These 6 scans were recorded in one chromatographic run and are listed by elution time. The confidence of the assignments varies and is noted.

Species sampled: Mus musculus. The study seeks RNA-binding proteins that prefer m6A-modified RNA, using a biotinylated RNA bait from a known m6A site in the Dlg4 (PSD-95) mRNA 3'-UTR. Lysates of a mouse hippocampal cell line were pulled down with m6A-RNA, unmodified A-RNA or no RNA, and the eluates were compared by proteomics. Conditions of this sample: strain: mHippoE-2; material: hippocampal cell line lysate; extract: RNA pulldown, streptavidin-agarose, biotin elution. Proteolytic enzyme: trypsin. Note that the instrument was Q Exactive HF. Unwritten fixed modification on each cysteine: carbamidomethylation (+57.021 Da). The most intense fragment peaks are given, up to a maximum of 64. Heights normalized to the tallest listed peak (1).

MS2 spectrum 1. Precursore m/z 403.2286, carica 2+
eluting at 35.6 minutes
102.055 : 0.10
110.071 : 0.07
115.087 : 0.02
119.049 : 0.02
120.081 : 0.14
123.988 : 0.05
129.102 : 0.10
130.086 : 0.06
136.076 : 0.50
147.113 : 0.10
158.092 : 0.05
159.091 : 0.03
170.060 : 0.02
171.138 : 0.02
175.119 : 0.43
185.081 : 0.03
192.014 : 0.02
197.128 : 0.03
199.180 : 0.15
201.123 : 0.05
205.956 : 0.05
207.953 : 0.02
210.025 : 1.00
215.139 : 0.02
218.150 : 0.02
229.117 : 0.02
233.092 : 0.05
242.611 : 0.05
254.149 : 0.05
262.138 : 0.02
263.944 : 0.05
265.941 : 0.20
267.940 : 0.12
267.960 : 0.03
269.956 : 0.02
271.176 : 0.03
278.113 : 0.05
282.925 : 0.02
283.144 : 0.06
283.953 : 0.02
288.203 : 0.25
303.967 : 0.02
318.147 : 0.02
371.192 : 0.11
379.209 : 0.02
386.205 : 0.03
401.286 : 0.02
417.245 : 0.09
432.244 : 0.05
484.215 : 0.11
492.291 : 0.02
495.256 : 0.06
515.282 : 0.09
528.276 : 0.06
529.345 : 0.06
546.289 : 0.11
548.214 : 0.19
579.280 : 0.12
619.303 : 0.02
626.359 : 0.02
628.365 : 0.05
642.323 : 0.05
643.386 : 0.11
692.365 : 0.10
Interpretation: IIM(ox)GLDK, probable, 90%
Neutral mass: 804.443 Da
Assignments: 129.102 y1-H2O, 130.086 y1-NH3, 147.113 y1, 199.180 a2, 262.138 y2, 432.244 y4, 515.282 y5-CH4SO, 579.280 y5, 628.365 y6-CH4SO, 692.365 y6

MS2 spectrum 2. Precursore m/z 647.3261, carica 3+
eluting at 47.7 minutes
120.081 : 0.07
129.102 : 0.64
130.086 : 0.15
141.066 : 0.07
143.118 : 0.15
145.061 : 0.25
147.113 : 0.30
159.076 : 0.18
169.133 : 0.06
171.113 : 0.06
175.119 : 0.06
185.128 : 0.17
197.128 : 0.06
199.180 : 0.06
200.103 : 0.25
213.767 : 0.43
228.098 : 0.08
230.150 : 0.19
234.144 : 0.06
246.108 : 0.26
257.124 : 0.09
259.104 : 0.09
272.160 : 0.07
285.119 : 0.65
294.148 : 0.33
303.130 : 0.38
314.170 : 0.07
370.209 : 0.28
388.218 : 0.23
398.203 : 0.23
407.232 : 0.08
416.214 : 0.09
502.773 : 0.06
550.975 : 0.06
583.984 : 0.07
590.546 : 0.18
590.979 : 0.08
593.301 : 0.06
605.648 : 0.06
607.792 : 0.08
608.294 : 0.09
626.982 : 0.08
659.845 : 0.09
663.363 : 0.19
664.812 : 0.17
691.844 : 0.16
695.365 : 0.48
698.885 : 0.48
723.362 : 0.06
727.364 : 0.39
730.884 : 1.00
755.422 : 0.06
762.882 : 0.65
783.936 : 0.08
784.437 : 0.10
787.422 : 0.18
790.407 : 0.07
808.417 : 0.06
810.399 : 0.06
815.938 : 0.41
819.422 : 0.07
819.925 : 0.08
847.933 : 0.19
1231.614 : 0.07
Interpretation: unidentified
Neutral mass: 1938.956 Da

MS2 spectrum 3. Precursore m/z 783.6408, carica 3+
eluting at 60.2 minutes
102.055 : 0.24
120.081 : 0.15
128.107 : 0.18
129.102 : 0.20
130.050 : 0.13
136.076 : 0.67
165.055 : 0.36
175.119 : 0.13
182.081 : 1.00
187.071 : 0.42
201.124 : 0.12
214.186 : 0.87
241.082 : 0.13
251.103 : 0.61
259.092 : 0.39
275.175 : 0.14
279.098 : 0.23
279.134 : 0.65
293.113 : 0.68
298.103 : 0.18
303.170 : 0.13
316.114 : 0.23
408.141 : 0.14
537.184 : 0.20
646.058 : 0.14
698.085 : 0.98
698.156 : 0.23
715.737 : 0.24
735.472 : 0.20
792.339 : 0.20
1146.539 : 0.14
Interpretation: unassigned
Neutral mass: 2347.901 Da

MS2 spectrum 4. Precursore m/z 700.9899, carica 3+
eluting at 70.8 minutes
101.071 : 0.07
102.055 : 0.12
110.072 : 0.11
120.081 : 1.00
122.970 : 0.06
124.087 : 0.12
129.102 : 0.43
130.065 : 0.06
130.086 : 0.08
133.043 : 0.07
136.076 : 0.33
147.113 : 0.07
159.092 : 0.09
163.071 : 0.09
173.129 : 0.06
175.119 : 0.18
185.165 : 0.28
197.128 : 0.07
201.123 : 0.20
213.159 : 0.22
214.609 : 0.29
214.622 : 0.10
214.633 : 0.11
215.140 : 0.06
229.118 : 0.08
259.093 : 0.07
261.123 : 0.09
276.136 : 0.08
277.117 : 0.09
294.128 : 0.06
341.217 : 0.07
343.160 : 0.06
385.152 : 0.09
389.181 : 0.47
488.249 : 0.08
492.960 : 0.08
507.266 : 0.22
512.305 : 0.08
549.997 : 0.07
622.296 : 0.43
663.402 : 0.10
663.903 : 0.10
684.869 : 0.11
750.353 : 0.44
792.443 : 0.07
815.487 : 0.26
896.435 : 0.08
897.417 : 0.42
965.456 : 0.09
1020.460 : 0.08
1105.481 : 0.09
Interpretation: no reliable match
Neutral mass: 2099.948 Da

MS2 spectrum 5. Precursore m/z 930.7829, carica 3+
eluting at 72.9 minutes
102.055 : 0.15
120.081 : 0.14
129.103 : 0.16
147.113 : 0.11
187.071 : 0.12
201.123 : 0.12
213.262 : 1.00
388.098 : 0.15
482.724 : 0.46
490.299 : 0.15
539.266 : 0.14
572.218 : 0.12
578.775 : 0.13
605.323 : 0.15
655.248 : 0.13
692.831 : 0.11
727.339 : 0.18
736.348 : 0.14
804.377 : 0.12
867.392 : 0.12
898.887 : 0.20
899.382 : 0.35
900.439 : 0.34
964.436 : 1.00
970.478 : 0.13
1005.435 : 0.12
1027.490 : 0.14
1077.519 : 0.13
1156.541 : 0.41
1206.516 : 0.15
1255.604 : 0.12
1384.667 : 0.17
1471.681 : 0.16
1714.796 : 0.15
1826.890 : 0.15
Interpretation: no confident match
Neutral mass: 2789.327 Da

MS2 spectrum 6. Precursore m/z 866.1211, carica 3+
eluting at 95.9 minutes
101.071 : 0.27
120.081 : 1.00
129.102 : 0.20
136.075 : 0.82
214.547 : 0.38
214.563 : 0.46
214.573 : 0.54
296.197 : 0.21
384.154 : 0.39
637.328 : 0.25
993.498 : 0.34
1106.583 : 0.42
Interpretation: FDHVPLATPNGDILIQDLSFEVR, possible, 60%
Neutral mass: 2595.341 Da
Assignments: 101.071 Imm-Q, 120.081 Imm-F, 384.154 internal-PNGD, 637.328 y5, 993.498 y8, 1106.583 y9